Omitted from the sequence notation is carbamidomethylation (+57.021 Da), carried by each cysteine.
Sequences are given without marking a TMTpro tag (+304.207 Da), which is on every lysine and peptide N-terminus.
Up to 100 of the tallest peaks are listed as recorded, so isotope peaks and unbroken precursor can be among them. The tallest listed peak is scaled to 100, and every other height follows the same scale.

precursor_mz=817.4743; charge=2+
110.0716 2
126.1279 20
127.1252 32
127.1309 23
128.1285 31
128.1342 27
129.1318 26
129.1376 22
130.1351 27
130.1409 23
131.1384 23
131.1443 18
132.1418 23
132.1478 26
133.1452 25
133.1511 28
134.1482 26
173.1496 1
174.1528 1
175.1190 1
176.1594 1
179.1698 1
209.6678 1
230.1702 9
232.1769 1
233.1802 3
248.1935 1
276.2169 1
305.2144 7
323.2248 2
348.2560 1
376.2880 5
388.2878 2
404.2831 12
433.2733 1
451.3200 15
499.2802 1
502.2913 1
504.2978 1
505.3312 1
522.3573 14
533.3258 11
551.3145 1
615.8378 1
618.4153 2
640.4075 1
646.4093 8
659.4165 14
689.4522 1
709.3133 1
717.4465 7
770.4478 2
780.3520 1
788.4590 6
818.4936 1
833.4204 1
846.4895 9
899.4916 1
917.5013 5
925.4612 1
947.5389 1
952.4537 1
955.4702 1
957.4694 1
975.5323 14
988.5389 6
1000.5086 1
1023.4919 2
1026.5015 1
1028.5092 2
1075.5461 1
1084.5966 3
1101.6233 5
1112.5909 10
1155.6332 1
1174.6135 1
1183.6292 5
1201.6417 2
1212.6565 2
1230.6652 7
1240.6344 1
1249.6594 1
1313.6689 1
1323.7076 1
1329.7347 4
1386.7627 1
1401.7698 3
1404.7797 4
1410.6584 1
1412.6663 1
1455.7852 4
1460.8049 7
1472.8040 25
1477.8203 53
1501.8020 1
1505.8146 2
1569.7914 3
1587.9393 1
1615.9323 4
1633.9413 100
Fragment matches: y1 +K at 451.3200 | y2 +A at 522.3573 | y3 +H at 659.4165 | y4 +E at 788.4590 | y5 +E at 917.5013 | y6 +A at 988.5389 | y7 +L at 1101.6233 | y7++ at 551.3145 | y8 +E at 1230.6652 | y8++ at 615.8378 | b1 +V at 404.2831 | b2 +E at 533.3258 | b3 +L at 646.4093 | b4 +A at 717.4465 | b5 +E at 846.4895 | b6 +E at 975.5323 | b7 +H at 1112.5909 | b8 +A at 1183.6292 | y4-H2O at 770.4478 | y5-H2O at 899.4916 | y7-NH3 at 1084.5966 | y8-H2O at 1212.6565 | a1 at 376.2880 | a2 at 505.3312 | a3 at 618.4153 | a4 at 689.4522 | a5 at 818.4936 | a6 at 947.5389 | a8 at 1155.6332 | precursor at 1633.9413 | Imm-H at 110.0716 | intact tag at 305.2144 | reporter ion at 126.1279 | reporter ion at 127.1252 | reporter ion at 127.1309 | reporter ion at 128.1285 | reporter ion at 128.1342 | reporter ion at 129.1318 | reporter ion at 129.1376 | reporter ion at 130.1351 | reporter ion at 130.1409 | reporter ion at 131.1384 | reporter ion at 131.1443 | reporter ion at 132.1418 | reporter ion at 132.1478 | reporter ion at 133.1452 | reporter ion at 133.1511 | reporter ion at 134.1482
Proposed sequence: VELAEEHAK [very strong, 99%]
Elemental formula: C60[13C]14H122N14[15N]4O22
Backbone bonds with an ion: 8 of 8
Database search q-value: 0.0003
Species: Python bivittatus
Observed mass: 1632.934 Da
Stretches of unproven order: none

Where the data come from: Taxonomy: Python bivittatus. Conditions of this sample: material: heart ventricle tissue; mixed: pooled feeding timepoints (TMT multiplex). Protein digestion was performed with trypsin. The instrument in this experiment was Q Exactive HF-X. Charge deconvolution was applied to those fragments whose charge was readable.